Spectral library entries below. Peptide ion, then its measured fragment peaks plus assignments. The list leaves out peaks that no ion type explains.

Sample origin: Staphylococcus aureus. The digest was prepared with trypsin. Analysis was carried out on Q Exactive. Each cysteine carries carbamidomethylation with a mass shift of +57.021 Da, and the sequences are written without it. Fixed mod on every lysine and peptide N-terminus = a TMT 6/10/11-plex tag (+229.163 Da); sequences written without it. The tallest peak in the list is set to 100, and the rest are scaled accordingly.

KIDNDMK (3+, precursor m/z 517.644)
MZ 230.170, rel 84, annotation tag ion | MZ 376.276, rel 35, annotation y1 | MZ 507.316, rel 62, annotation y2 | MZ 511.642, rel 7, annotation precursor-H2O(3+) | MZ 559.433, rel 22, annotation a1 | MZ 587.428, rel 28, annotation b1 | MZ 622.343, rel 11, annotation y3 | MZ 672.517, rel 18, annotation a2 | MZ 700.511, rel 8, annotation b2 | MZ 719.360, rel 5, annotation y4-NH3 |
MZ 736.385, rel 44, annotation y4 | MZ 815.539, rel 100, annotation b3 | MZ 851.413, rel 16, annotation y5 | MZ 901.588, rel 3, annotation a4 | MZ 929.583, rel 11, annotation b4 | MZ 964.496, rel 15, annotation y6 | MZ 1044.609, rel 90, annotation b5 | MZ 1175.649, rel 10, annotation b6
ID confidence: 99%

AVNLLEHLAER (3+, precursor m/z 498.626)
MZ 102.055, rel 8, annotation immonium E | MZ 110.072, rel 53, annotation immonium H | MZ 112.087, rel 3, annotation immonium R-NH3 | MZ 158.092, rel 4, annotation y1-NH3 | MZ 175.119, rel 27, annotation y1 | MZ 185.128, rel 2, annotation LA internal | MZ 201.087, rel 2, annotation AE internal | MZ 214.119, rel 1, annotation VN internal | MZ 223.155, rel 7, annotation HL-CO internal | MZ 230.170, rel 6, annotation tag ion |
MZ 239.115, rel 1, annotation EH-CO internal | MZ 249.098, rel 8, annotation EH-H2O internal | MZ 251.150, rel 9, annotation HL internal | MZ 267.109, rel 9, annotation EH internal | MZ 273.212, rel 3, annotation a1 | MZ 287.135, rel 3, annotation y2-NH3 | MZ 301.207, rel 12, annotation b1 | MZ 304.162, rel 4, annotation y2 | MZ 322.187, rel 2, annotation HLA internal | MZ 358.172, rel 3, annotation y3-NH3 |
MZ 362.182, rel 4, annotation LEH-H2O internal | MZ 372.280, rel 3, annotation a2 | MZ 375.199, rel 24, annotation y3 | MZ 380.193, rel 7, annotation LEH internal | MZ 400.276, rel 21, annotation b2 | MZ 451.230, rel 3, annotation EHLA internal | MZ 471.256, rel 2, annotation y4-NH3 | MZ 486.324, rel 5, annotation a3 | MZ 488.283, rel 39, annotation y4 | MZ 514.318, rel 100, annotation b3 |
MZ 599.408, rel 21, annotation a4 | MZ 608.315, rel 3, annotation y5-NH3 | MZ 625.341, rel 54, annotation y5 | MZ 627.402, rel 63, annotation b4 | MZ 712.492, rel 3, annotation a5 | MZ 723.460, rel 1, annotation b5-NH3 | MZ 736.373, rel 11, annotation y6-H2O | MZ 740.486, rel 18, annotation b5 | MZ 754.383, rel 36, annotation y6 | MZ 841.534, rel 3, annotation a6 |
MZ 852.504, rel 1, annotation b6-NH3 | MZ 867.467, rel 10, annotation y7 | MZ 869.529, rel 20, annotation b6 | MZ 980.550, rel 2, annotation y8 | MZ 1006.588, rel 4, annotation b7 | MZ 1094.596, rel 1, annotation y9
ID confidence: 99%

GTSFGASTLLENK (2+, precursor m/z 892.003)
MZ 230.170, rel 100, annotation tag ion | MZ 259.196, rel 4, annotation a1 | MZ 287.191, rel 15, annotation b1 | MZ 360.244, rel 11, annotation a2 | MZ 376.275, rel 31, annotation y1 | MZ 388.239, rel 20, annotation b2 | MZ 447.276, rel 9, annotation a3 | MZ 457.261, rel 3, annotation b3-H2O | MZ 473.292, rel 6, annotation y2-NH3 | MZ 475.271, rel 26, annotation b3 |
MZ 490.318, rel 48, annotation y2 | MZ 594.345, rel 19, annotation a4 | MZ 601.349, rel 4, annotation y3-H2O | MZ 604.329, rel 4, annotation b4-H2O | MZ 619.361, rel 32, annotation y3 | MZ 622.339, rel 20, annotation b4 | MZ 679.360, rel 23, annotation b5 | MZ 722.402, rel 13, annotation a6 | MZ 732.445, rel 29, annotation y4 | MZ 750.397, rel 27, annotation b6 |
MZ 809.434, rel 5, annotation a7 | MZ 819.421, rel 3, annotation b7-H2O | MZ 837.429, rel 19, annotation b7 | MZ 845.529, rel 15, annotation y5 | MZ 910.482, rel 6, annotation a8 | MZ 920.466, rel 12, annotation b8-H2O | MZ 938.477, rel 25, annotation b8 | MZ 946.577, rel 13, annotation y6 | MZ 1023.567, rel 7, annotation a9 | MZ 1051.561, rel 30, annotation b9 |
MZ 1104.645, rel 9, annotation y8 | MZ 1136.656, rel 2, annotation a10 | MZ 1161.666, rel 22, annotation y9 | MZ 1164.646, rel 25, annotation b10 | MZ 1265.694, rel 3, annotation a11 | MZ 1293.687, rel 24, annotation b11 | MZ 1308.734, rel 9, annotation y10 | MZ 1395.766, rel 10, annotation y11 | MZ 1407.731, rel 11, annotation b12 | MZ 1496.814, rel 5, annotation y12
ID confidence: 99%

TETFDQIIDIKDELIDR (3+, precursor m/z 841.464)
MZ 101.071, rel 5, annotation immonium Q | MZ 112.087, rel 6, annotation immonium R-NH3 | MZ 120.081, rel 8, annotation immonium F | MZ 158.092, rel 7, annotation y1-NH3 | MZ 175.119, rel 100, annotation y1 | MZ 230.170, rel 45, annotation tag ion | MZ 244.092, rel 5, annotation DQ internal | MZ 263.102, rel 4, annotation FD internal | MZ 273.119, rel 8, annotation y2-NH3 | MZ 290.145, rel 8, annotation y2 |
MZ 303.222, rel 7, annotation a1 | MZ 331.217, rel 14, annotation b1 | MZ 403.229, rel 4, annotation y3 | MZ 432.265, rel 6, annotation a2 | MZ 460.260, rel 25, annotation b2 | MZ 516.313, rel 20, annotation y4 | MZ 561.307, rel 23, annotation b3 | MZ 586.375, rel 9, annotation DIK internal | MZ 627.345, rel 6, annotation y5-H2O | MZ 645.356, rel 51, annotation y5 |
MZ 680.381, rel 4, annotation a4 | MZ 701.402, rel 5, annotation DIKD internal | MZ 708.375, rel 16, annotation b4 | MZ 715.417, rel 5, annotation IKDE internal | MZ 760.382, rel 12, annotation y6 | MZ 823.402, rel 77, annotation b5 | MZ 923.465, rel 5, annotation a6 | MZ 951.460, rel 50, annotation b6 | MZ 1036.548, rel 4, annotation a7 | MZ 1064.545, rel 25, annotation b7 |
MZ 1117.639, rel 5, annotation y7 | MZ 1177.628, rel 8, annotation b8 | MZ 1230.723, rel 89, annotation y8 | MZ 1292.655, rel 29, annotation b9 | MZ 1328.724, rel 4, annotation y9-NH3 | MZ 1345.750, rel 24, annotation y9 | MZ 1458.834, rel 18, annotation y10 | MZ 1571.919, rel 7, annotation y11 | MZ 1699.975, rel 20, annotation y12 | MZ 1762.995, rel 6, annotation b11 |
MZ 1815.005, rel 5, annotation y13 | MZ 1878.023, rel 26, annotation b12 | MZ 1962.069, rel 4, annotation y14 | MZ 2007.065, rel 13, annotation b13 | MZ 2063.122, rel 7, annotation y15 | MZ 2120.149, rel 7, annotation b14 | MZ 2192.158, rel 5, annotation y16 | MZ 2348.248, rel 25, annotation b16
ID confidence: 99%

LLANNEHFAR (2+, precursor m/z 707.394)
MZ 102.055, rel 6, annotation immonium E | MZ 110.071, rel 64, annotation immonium H | MZ 111.073, rel 4, annotation immonium H 13C | MZ 112.087, rel 5, annotation immonium R-NH3 | MZ 120.081, rel 9, annotation immonium F | MZ 158.092, rel 6, annotation y1-NH3 | MZ 175.119, rel 39, annotation y1 | MZ 230.170, rel 100, annotation tag ion | MZ 246.155, rel 9, annotation y2 | MZ 257.139, rel 3, annotation HF-CO internal |
MZ 267.108, rel 4, annotation EH internal | MZ 285.134, rel 9, annotation HF internal | MZ 315.259, rel 28, annotation a1 | MZ 343.254, rel 44, annotation b1 | MZ 376.198, rel 6, annotation y3-NH3 | MZ 393.224, rel 7, annotation y3 | MZ 428.344, rel 5, annotation a2 | MZ 456.338, rel 21, annotation b2 | MZ 513.257, rel 6, annotation y4-NH3 | MZ 527.375, rel 11, annotation b3 |
MZ 530.283, rel 35, annotation y4 | MZ 584.819, rel 4, annotation b8(2+) | MZ 641.418, rel 11, annotation b4 | MZ 727.466, rel 4, annotation a5 | MZ 755.461, rel 16, annotation b5 | MZ 773.368, rel 4, annotation y6 | MZ 856.508, rel 11, annotation a6 | MZ 870.381, rel 3, annotation y7-NH3 | MZ 884.503, rel 40, annotation b6 | MZ 887.414, rel 7, annotation y7 |
MZ 958.447, rel 19, annotation y8 | MZ 993.567, rel 8, annotation a7 | MZ 1004.539, rel 6, annotation b7-NH3 | MZ 1021.562, rel 26, annotation b7 | MZ 1054.510, rel 4, annotation y9-NH3 | MZ 1071.531, rel 25, annotation y9
ID confidence: 99%

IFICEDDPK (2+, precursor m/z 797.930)
MZ 120.081, rel 1, annotation immonium F | MZ 230.170, rel 35, annotation tag ion | MZ 315.259, rel 12, annotation a1 | MZ 343.254, rel 21, annotation b1 | MZ 376.275, rel 7, annotation y1 | MZ 462.328, rel 3, annotation a2 | MZ 473.328, rel 100, annotation y2 | MZ 490.322, rel 21, annotation b2 | MZ 520.134, rel 2, annotation CEDD internal | MZ 575.411, rel 3, annotation a3 |
MZ 588.355, rel 6, annotation y3 | MZ 603.406, rel 11, annotation b3 | MZ 703.382, rel 2, annotation y4 | MZ 735.442, rel 2, annotation a4 | MZ 763.436, rel 4, annotation b4 | MZ 832.424, rel 2, annotation y5 | MZ 864.485, rel 1, annotation a5 | MZ 892.479, rel 3, annotation b5 | MZ 992.455, rel 5, annotation y6 | MZ 1007.506, rel 9, annotation b6 |
MZ 1105.539, rel 2, annotation y7 | MZ 1122.533, rel 35, annotation b7 | MZ 1252.608, rel 5, annotation y8
ID confidence: 99%